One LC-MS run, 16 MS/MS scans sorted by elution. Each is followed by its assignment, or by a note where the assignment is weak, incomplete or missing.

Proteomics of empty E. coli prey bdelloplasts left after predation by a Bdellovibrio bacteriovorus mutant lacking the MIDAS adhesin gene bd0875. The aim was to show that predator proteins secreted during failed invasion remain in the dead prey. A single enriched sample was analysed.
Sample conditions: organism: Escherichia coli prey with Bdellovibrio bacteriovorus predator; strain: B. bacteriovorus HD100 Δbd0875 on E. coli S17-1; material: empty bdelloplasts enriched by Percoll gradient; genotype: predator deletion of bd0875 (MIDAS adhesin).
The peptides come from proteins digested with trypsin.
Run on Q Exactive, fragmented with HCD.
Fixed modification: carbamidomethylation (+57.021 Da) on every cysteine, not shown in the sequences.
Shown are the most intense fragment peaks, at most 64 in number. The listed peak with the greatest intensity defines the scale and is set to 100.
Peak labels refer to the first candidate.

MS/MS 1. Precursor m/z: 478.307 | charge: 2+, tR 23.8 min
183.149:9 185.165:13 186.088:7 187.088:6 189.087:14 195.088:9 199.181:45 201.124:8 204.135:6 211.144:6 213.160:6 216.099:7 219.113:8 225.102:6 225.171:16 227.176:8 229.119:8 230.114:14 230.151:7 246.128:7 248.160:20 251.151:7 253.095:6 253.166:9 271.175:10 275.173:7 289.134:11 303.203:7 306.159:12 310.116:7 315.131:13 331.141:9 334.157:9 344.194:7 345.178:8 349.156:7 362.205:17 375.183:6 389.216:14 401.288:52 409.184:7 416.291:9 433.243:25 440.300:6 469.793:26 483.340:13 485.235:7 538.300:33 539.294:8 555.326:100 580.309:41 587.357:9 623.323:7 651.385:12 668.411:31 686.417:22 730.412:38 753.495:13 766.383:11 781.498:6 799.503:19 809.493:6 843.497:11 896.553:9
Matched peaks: 401.288 -> y3 +LIR; 587.357 -> y5 +AD; 686.417 -> y6 +V; 799.503 -> y7 +L; 440.300 -> b4; 555.326 -> b5 +D; 668.411 -> b6 +L; 781.498 -> b7 +I; 271.175 -> y2-NH3; 253.166 -> b2-NH3; 538.300 -> b5-NH3; 651.385 -> b6-NH3; 753.495 -> a7; 469.793 -> parent-NH3 2+
Hits:
1. RLVADLIR (confident, 99%)
Mods: none; Share of listed intensity explained: 38%

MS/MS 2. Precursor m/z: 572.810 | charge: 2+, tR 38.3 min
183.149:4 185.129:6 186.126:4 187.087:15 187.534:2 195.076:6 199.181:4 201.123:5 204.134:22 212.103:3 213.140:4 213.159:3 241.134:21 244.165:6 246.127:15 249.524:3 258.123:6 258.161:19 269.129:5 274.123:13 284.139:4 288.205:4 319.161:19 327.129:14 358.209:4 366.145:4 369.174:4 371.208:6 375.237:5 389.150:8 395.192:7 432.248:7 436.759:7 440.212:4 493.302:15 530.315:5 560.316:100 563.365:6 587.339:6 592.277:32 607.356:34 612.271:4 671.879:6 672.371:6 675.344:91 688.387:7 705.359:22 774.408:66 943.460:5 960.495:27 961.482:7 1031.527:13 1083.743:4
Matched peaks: 288.205 -> y2 +LR; 375.237 -> y3 +S; 560.316 -> y5 +GQ; 675.344 -> y6 +D; 774.408 -> y7 +V; 960.495 -> y8 +W; 1031.527 -> y9 +A; 185.129 -> b2 +LA; 371.208 -> b3 +W; 358.209 -> y3-NH3; 943.460 -> y8-NH3; 201.123 -> int(SL); 258.123 -> int(AW)
Hits:
1. LAWVDGQSLR (confident, 99%)
Mods: none; Share of listed intensity explained: 47%

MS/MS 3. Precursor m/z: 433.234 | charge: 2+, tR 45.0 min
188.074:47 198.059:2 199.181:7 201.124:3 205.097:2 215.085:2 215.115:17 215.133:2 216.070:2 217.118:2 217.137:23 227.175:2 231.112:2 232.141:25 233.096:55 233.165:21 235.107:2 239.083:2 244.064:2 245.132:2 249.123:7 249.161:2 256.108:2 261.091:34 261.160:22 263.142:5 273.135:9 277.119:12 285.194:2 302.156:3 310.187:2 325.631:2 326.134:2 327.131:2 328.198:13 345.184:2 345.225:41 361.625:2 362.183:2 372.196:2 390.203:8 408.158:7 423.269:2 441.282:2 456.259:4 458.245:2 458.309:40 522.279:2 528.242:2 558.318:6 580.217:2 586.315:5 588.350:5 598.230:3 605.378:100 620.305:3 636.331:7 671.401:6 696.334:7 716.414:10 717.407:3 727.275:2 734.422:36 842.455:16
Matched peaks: 232.141 -> y2 +GR; 345.225 -> y3 +I; 458.309 -> y4 +L; 605.378 -> y5 +F; 734.422 -> y6 +E; 261.091 -> b2 +ME; 408.158 -> b3 +F; 215.115 -> y2-NH3; 328.198 -> y3-NH3; 441.282 -> y4-NH3; 588.350 -> y5-NH3; 716.414 -> y6-H2O; 233.096 -> a2; 199.181 -> int(LI-CO); 227.175 -> int(LI); 233.165 -> int(FL-CO); 249.123 -> int(EF-CO); 261.160 -> int(FL); 277.119 -> int(EF); 390.203 -> int(EFL)
Hits:
1. MEFLIGR (confident, 99%)
Mods: none; Share of listed intensity explained: 70%

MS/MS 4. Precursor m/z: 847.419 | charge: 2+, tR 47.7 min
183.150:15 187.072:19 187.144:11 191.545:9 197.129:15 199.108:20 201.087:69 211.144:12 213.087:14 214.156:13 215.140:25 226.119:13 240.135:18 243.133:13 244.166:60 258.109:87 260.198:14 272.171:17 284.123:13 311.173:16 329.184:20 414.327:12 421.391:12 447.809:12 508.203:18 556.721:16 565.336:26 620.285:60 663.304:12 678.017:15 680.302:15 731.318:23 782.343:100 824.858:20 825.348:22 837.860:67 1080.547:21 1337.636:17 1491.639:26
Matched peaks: 260.198 -> y2 +LK; 565.336 -> y5 +AAY; 201.087 -> b2 +AE; 258.109 -> b3 +G
Hits:
1. AEGVGEAELASDAAYLK (probable, 90%)
Mods: none; Share of listed intensity explained: 20%

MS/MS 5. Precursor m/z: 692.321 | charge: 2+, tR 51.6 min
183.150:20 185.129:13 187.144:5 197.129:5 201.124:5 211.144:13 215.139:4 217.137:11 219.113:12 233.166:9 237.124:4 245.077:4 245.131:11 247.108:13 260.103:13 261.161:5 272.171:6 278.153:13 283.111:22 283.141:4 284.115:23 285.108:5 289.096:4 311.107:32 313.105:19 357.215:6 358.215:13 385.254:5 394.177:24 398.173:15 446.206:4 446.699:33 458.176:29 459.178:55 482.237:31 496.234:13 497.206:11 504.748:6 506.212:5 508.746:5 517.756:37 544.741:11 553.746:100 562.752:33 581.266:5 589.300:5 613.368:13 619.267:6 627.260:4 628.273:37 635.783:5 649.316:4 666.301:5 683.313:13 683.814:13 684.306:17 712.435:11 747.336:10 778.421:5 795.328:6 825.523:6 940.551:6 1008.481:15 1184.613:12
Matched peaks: no ion series assigned
Hits: unknown

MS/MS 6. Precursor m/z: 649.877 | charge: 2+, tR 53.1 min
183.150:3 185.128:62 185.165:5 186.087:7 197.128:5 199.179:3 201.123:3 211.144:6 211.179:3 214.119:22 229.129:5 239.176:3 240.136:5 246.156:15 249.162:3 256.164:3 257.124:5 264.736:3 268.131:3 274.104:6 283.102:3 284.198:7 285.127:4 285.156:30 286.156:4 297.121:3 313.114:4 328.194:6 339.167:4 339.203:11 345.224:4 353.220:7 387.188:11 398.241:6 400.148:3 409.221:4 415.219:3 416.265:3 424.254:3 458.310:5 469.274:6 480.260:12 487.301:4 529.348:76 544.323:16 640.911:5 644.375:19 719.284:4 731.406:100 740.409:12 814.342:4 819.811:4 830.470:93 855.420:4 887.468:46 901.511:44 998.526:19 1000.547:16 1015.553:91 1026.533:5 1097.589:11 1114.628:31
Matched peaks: 246.156 -> y2 +AR; 345.224 -> y3 +V; 458.310 -> y4 +L; 529.348 -> y5 +A; 644.375 -> y6 +D; 731.406 -> y7 +S; 830.470 -> y8 +V; 901.511 -> y9 +A; 1015.553 -> y10 +N; 1114.628 -> y11 +V; 185.128 -> b2 +AL; 284.198 -> b3 +V; 398.241 -> b4 +N; 469.274 -> b5 +A; 229.129 -> y2-NH3; 328.194 -> y3-NH3; 998.526 -> y10-NH3; 1097.589 -> y11-NH3; 186.087 -> int(NA); 214.119 -> int(VN); 274.104 -> int(SDA); 285.156 -> int(VNA); 387.188 -> int(SDAL)
Hits:
1. ALVNAVSDALVAR (confident, 99%)
Mods: none; Share of listed intensity explained: 74%

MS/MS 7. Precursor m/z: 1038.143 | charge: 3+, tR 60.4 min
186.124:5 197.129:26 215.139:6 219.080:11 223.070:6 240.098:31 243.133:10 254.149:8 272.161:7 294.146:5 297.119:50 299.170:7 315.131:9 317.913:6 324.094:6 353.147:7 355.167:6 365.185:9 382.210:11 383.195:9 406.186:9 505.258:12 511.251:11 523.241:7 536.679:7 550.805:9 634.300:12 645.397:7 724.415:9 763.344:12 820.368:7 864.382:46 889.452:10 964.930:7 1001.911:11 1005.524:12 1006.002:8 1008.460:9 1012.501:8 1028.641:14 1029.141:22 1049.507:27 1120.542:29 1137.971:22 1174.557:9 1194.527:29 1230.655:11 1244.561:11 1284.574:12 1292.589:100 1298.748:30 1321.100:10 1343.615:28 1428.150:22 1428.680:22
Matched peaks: 406.186 -> y3 +CAR; 505.258 -> y4 +V; 634.300 -> y5 +E; 763.344 -> y6 +E; 864.382 -> y7 +T; 1049.507 -> y9 +GK; 1120.542 -> y10 +A; 1137.971 -> y20 2+; 1194.527 -> y21 2+ +L; 1292.589 -> y23 2+ +PV; 1428.150 -> y26 2+ +GLT; 315.131 -> b3 +EQG; 240.098 -> b2-H2O; 297.119 -> b3-H2O; 511.251 -> b5-H2O; 186.124 -> int(GK); 197.129 -> int(PV); 215.139 -> int(LT); 254.149 -> int(GLT-H2O); 272.161 -> int(GLT); 299.170 -> int(QGL)
Hits:
1. EQGLTPVLCIGETEAENEAGKTEEVCAR plus a sodium ion in place of a proton (+21.982 Da), site not determined (possible, 40%)

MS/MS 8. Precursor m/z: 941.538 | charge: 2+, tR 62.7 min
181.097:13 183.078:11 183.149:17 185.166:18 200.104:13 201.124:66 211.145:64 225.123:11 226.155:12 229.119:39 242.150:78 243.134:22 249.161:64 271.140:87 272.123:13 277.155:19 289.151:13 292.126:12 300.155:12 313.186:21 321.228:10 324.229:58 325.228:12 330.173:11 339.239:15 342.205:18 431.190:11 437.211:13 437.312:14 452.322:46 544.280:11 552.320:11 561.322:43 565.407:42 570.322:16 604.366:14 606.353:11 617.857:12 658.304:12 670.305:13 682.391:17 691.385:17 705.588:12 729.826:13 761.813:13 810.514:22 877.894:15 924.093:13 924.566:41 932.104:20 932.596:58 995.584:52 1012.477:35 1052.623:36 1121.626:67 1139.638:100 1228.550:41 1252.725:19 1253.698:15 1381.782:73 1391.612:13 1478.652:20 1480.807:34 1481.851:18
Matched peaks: 289.151 -> y3 +QAA; 226.155 -> b2 +KP; 339.239 -> b3 +L; 452.322 -> b4 +I; 565.407 -> b5 +I; 810.514 -> b8 +SGT; 924.566 -> b9 +N; 995.584 -> b10 +A; 1052.623 -> b11 +G; 1139.638 -> b12 +S; 570.322 -> b12 2+; 1252.725 -> b13 +I; 1381.782 -> b14 +E; 691.385 -> b14 2+; 271.140 -> y3-H2O; 272.123 -> y3-NH3; 321.228 -> b3-H2O; 1121.626 -> b12-H2O; 561.322 -> b12-H2O 2+; 617.857 -> b13-H2O 2+; 682.391 -> b14-H2O 2+; 313.186 -> int(IQA); 324.229 -> int(PLI); 437.312 -> int(PLII)
Hits:
1. KPLIISGTNAGSIEVIQAA (possible, 50%)
2. KPLIISGTNAGSLEVIQAA (possible, 50%)

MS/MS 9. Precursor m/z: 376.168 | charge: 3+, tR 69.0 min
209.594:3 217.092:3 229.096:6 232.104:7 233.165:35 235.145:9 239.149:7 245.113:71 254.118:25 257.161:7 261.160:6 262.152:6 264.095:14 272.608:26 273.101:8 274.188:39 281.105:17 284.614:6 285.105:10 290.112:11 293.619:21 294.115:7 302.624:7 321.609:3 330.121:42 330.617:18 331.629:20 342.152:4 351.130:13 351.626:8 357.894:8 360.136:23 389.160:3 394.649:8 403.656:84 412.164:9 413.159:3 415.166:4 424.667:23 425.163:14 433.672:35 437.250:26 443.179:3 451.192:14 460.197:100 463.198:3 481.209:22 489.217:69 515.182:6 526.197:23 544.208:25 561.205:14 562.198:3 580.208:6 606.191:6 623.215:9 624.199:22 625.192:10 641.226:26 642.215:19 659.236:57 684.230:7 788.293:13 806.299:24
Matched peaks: 274.188 -> y2 +VR; 437.250 -> y3 +Y; 360.136 -> y5 2+ +D[Cation:Ca]E; 433.672 -> y6 2+ +F; 261.160 -> b2 +FL; 561.205 -> b4 +FD[Cation:Ca]; 257.161 -> y2-NH3; 351.130 -> y5-H2O 2+; 351.626 -> y5-NH3 2+; 424.667 -> y6-H2O 2+; 425.163 -> y6-NH3 2+; 481.209 -> y7-H2O 2+; 233.165 -> a2
Hits:
1. FLFDEYVR with a calcium ion in place of two protons (+37.947 Da) (unlocalised) (probable, 90%)

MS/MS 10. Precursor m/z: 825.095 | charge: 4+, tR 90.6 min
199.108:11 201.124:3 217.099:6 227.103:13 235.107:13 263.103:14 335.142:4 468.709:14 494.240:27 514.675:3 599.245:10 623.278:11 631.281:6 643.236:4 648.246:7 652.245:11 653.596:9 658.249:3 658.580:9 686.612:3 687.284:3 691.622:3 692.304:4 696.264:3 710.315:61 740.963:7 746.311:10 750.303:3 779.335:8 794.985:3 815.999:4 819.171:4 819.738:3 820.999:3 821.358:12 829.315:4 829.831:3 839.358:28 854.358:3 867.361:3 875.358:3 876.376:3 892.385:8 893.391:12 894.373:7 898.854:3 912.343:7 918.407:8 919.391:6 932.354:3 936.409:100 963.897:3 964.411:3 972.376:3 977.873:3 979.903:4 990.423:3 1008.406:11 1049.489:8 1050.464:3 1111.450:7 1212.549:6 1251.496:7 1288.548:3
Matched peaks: 494.240 -> y4; 623.278 -> y5 +E; 710.315 -> y6 +S; 839.358 -> y7 +E; 936.409 -> y8 +P; 468.709 -> y8 2+; 1049.489 -> y9 +L; 1212.549 -> y10 +Y; 263.103 -> b2 +FD; 1008.406 -> b8; 658.249 -> b15 3+; 750.303 -> b17 3+ +LY; 692.304 -> y6-H2O; 918.407 -> y8-H2O; 919.391 -> y8-NH3; 1251.496 -> y20-H2O 2+; 235.107 -> a2; 199.108 -> int(PE-CO); 201.124 -> int(SL); 227.103 -> int(PE); 599.245 -> int(PDRDD)
Hits:
1. FDFPDRDDENWLCHSLYLPESESMTR plus a calcium ion in place of two protons (+37.947 Da), site not determined (possible, 40%)

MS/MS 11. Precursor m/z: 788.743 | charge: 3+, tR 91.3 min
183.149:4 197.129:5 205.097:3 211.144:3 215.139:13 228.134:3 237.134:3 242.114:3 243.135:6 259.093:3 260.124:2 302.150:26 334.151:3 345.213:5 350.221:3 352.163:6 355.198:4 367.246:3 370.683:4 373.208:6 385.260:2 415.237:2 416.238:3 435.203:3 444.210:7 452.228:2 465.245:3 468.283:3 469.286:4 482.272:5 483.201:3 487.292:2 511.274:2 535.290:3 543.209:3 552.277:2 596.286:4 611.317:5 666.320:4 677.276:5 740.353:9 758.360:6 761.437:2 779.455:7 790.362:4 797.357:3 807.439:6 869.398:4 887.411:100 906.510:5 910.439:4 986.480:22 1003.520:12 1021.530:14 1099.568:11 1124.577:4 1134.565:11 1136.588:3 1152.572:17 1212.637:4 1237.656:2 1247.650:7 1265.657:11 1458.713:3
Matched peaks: 677.276 -> y5; 790.362 -> y6 +L; 887.411 -> y7 +P; 444.210 -> y7 2+; 986.480 -> y8 +V; 1099.568 -> y9 +I; 1212.637 -> y10 +L; 1458.713 -> y12 +DM; 243.135 -> b2 +Q[Deamidated]L; 807.439 -> b7; 906.510 -> b8 +V; 1021.530 -> b9 +D; 511.274 -> b9 2+; 1152.572 -> b10 +M; 1265.657 -> b11 +L; 259.093 -> y2-H2O; 869.398 -> y7-H2O; 435.203 -> y7-H2O 2+; 1003.520 -> b9-H2O; 1134.565 -> b10-H2O; 1247.650 -> b11-H2O; 215.139 -> a2; 1124.577 -> a10; 1237.656 -> a11; 183.149 -> int(PL-CO); 197.129 -> int(VP); 211.144 -> int(PL); 228.134 -> int(IN); 237.134 -> int(VH); 352.163 -> int(HVD); 367.246 -> int(PLR); 452.228 -> int(NTVH); 482.272 -> int(PLRD); 483.201 -> int(HVDM); 611.317 -> int(PLRDE)
Hits:
1. Q[Deamidated]LINTVHVDMLIVPLRDEEE (confident, 98%)
Mods: deamidation on Q1; Share of listed intensity explained: 72%

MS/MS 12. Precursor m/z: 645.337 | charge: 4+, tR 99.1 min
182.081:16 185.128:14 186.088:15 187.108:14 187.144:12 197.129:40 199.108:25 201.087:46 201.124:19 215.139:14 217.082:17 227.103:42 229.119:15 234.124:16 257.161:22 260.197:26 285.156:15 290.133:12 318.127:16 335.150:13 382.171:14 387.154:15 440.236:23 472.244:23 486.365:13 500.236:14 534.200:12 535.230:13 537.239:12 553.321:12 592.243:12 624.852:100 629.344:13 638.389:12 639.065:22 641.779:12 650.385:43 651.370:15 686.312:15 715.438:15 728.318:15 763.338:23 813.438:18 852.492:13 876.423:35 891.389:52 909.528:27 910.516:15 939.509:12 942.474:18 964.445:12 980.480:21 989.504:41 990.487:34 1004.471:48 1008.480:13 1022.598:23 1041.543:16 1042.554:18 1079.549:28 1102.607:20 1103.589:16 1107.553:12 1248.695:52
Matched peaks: 260.197 -> y2 +IK; 187.144 -> y3 2+ +L; 486.365 -> y4 +L; 715.438 -> y6 +ND; 852.492 -> y7 +H; 1022.598 -> y9 +LG; 1248.695 -> y11 +PE; 624.852 -> y11 2+; 201.087 -> b2 +AE; 387.154 -> b4 +EG; 500.236 -> b5 +I; 686.312 -> b6 +W; 472.244 -> a5; 534.200 -> int(WMTD)
Hits:
1. AEEGIWMTDVPVPELGHNDLLIK picked at isotope +2 (confident, 99%)
Mods: none; Share of listed intensity explained: 27%

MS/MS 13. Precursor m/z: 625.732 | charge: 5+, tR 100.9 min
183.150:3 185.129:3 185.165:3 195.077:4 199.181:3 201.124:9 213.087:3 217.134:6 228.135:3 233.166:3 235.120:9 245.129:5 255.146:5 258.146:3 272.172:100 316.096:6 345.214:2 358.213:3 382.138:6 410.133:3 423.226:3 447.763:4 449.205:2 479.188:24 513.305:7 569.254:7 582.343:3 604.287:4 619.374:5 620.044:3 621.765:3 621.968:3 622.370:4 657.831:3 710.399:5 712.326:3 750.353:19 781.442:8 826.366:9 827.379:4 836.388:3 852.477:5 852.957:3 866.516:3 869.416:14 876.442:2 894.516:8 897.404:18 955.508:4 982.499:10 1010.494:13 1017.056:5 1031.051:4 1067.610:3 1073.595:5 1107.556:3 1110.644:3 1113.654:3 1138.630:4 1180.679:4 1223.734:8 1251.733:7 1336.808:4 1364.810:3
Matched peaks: 272.172 -> y2 +PR; 750.353 -> y6; 1107.556 -> y9 +PFI; 201.124 -> b2 +TV; 712.326 -> b6; 826.366 -> b7 +N; 897.404 -> b8 +A; 1010.494 -> b9 +I; 255.146 -> y2-NH3; 869.416 -> a8; 982.499 -> a9; 185.129 -> int(AI); 213.087 -> int(DP); 217.134 -> int(PF-CO); 228.135 -> int(IN); 235.120 -> int(PH); 245.129 -> int(PF); 358.213 -> int(LPF); 382.138 -> int(HED); 479.188 -> int(PHED)
Hits:
1. TVINFDNAIIAAGSRPIELPFIPHEDPR with a sodium ion in place of a proton (+21.982 Da) (unlocalised) (possible, 40%)

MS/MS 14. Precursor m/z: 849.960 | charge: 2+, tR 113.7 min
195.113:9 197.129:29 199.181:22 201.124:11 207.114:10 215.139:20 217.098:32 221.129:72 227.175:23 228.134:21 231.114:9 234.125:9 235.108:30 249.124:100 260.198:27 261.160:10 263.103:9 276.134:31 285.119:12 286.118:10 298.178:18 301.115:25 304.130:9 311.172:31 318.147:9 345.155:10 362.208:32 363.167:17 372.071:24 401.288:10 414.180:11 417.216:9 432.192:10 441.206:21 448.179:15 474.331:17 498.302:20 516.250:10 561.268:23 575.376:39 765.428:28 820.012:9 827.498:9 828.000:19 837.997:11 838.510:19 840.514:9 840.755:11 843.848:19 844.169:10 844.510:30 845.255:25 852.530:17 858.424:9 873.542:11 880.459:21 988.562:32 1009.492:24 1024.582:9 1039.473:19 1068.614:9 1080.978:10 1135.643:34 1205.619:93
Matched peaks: 260.198 -> y2 +IK; 474.331 -> y4 +TL; 575.376 -> y5 +T; 873.542 -> y8 +ANI; 988.562 -> y9 +D; 1135.643 -> y10 +F; 276.134 -> b3 +GAF; 363.167 -> b4 +S; 345.155 -> b4-H2O; 432.192 -> b5-H2O
Hits:
1. GAFSSIFDANITTLIK picked at isotope +1 (confident, 99%)
Mods: none; Share of listed intensity explained: 17%

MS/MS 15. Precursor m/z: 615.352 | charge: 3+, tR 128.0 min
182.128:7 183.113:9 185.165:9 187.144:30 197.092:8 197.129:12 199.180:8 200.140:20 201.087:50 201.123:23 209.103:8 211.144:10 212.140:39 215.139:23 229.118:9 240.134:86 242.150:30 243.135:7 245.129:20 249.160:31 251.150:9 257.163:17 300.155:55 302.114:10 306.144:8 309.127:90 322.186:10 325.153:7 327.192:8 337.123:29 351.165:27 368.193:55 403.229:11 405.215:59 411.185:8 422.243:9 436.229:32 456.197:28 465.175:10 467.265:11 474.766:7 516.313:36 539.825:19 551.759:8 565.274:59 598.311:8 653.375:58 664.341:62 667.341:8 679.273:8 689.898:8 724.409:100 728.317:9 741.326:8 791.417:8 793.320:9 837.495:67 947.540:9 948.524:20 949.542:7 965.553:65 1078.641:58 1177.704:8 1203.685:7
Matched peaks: 403.229 -> y3 +LDR; 516.313 -> y4 +L; 653.375 -> y5 +H; 327.192 -> y5 2+; 724.409 -> y6 +A; 837.495 -> y7 +L; 965.553 -> y8 +Q; 1078.641 -> y9 +L; 539.825 -> y9 2+; 1177.704 -> y10 +V; 240.134 -> b2 +[Delta:H(2)C(2)]-VN; 368.193 -> b3 +Q; 467.265 -> b4 +V; 667.341 -> b6 +AE; 947.540 -> y8-H2O; 948.524 -> y8-NH3; 474.766 -> y8-NH3 2+; 351.165 -> b3-NH3; 212.140 -> a2; 201.087 -> int(AE); 201.123 -> int(EV-CO); 209.103 -> int(AH); 229.118 -> int(EV); 242.150 -> int(LQ); 251.150 -> int(HL); 300.155 -> int(VAE); 322.186 -> int(LAH)
Hits:
1. [Delta:H(2)C(2)]-VNQVAEVLQLAHLLDR (likely, 80%)

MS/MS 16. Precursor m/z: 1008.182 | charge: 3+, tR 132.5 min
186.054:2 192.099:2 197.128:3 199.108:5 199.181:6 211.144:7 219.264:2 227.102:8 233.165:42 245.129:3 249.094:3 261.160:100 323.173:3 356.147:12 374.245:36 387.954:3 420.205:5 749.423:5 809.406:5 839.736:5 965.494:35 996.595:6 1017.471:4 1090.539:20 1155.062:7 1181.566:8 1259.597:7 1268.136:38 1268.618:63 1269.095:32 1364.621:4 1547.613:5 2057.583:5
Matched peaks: 420.205 -> y3 +MNR; 809.406 -> y6 +FLE; 965.494 -> y7 +R; 1181.566 -> y9 +TD; 1090.539 -> y18 2+; 1155.062 -> y19 2+ +E; 1268.136 -> y21 2+ +PE; 261.160 -> b2 +LF; 374.245 -> b3 +L; 1259.597 -> y21-NH3 2+; 233.165 -> a2; 199.108 -> int(PE-CO); 211.144 -> int(IP); 227.102 -> int(PE); 323.173 -> int(PPQ); 356.147 -> int(PEE)
Hits:
1. LFLIPEEYSPPQVLVDTDRFLEMNR picked at isotope +1 (probable, 85%)
Mods: none; Share of listed intensity explained: 69%